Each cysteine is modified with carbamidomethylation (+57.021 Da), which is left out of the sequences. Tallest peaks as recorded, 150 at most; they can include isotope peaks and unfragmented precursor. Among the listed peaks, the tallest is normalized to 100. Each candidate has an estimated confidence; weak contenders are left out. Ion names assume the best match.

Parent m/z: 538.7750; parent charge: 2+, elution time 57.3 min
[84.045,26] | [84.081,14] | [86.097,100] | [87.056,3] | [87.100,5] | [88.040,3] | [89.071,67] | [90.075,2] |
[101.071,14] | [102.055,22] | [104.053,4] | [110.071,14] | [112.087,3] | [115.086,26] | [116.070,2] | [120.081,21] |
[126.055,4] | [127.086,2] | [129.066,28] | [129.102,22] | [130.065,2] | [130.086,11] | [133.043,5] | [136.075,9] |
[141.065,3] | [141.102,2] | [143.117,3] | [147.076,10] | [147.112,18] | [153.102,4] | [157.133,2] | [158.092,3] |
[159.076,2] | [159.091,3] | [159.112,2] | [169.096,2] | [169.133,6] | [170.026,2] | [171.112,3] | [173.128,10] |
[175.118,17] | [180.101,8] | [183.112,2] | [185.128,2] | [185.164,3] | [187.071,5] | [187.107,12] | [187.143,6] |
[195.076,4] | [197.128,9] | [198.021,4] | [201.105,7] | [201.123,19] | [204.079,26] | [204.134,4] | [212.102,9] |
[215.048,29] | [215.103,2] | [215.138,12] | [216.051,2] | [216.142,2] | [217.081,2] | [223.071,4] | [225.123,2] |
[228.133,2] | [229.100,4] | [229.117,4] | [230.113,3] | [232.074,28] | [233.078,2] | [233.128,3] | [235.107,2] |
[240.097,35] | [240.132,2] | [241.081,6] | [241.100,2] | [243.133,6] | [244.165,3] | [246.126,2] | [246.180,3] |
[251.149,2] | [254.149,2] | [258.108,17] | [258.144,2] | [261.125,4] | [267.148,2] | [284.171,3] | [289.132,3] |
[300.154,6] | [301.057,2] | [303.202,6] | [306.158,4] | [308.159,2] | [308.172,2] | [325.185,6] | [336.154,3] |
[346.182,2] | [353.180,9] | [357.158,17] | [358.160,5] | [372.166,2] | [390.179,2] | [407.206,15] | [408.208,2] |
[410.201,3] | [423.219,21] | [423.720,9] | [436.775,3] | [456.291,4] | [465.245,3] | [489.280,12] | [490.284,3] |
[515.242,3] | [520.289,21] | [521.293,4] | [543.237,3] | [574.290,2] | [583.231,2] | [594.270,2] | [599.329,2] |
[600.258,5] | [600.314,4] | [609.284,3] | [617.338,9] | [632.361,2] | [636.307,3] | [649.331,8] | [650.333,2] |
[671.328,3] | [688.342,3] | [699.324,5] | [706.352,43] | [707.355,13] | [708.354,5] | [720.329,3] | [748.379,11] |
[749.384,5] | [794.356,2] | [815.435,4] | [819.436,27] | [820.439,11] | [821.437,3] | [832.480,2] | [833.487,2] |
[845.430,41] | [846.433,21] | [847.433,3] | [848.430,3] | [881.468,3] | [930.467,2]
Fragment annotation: {"175.118": "y1 +R", "306.158": "y2 +M", "407.206": "y3 +T", "520.289": "y4 +I", "649.331": "y5 +E", "706.352": "y6 +G", "819.436": "y7 +L", "258.108": "b2 +EQ", "158.092": "y1-17", "289.132": "y2-17", "390.179": "y3-17", "688.342": "y6-18", "930.467": "y8-17", "465.245": "y8-18(2+)", "240.097": "b2-18", "241.081": "b2-17", "353.180": "b3-18", "410.201": "b4-18", "102.055": "a1", "230.113": "a2", "300.154": "internal LGE", "84.045": "Imm-E-18", "86.097": "Imm-L/I", "101.071": "Imm-Q", "104.053": "Imm-M", "112.087": "Imm-R-17", "87.100": "Imm-L/I iso1", "241.100": "b2-18 iso1", "408.208": "y3 iso1", "521.293": "y4 iso1", "650.333": "y5 iso1", "707.355": "y6 iso1", "708.354": "y6 iso2", "820.439": "y7 iso1", "821.437": "y7 iso2"}
Likeliest peptide: EQLGEITMR, probability 99%
Elemental formula: C44H77N13O16S
Theoretical neutral mass: 1075.5332 Da
Precursor mass error: +2.1 ppm
Explained intensity: 36%
Backbone bonds with an ion: 7 of 8
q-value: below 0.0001
Protein match: Ribosome binding protein 1a (RRBP1, A0A671YV38)
Organism: Sparus aurata
Observed mass: 1075.535 Da
Stretches of unproven order: E1-Q2
Probably mixed in: ACPMQWGVK (2+, m/z 538.76): y1 147.112, b2 232.074, y2 246.180, y3 303.202, y4 489.280, y5 617.338, y6 748.379, y7 845.430

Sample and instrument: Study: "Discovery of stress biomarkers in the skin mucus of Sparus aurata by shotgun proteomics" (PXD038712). The sample was prepared from Sparus aurata. The sample: material: skin mucus; treatment: hypoxia. The proteins had been digested by trypsin. Run on Q Exactive.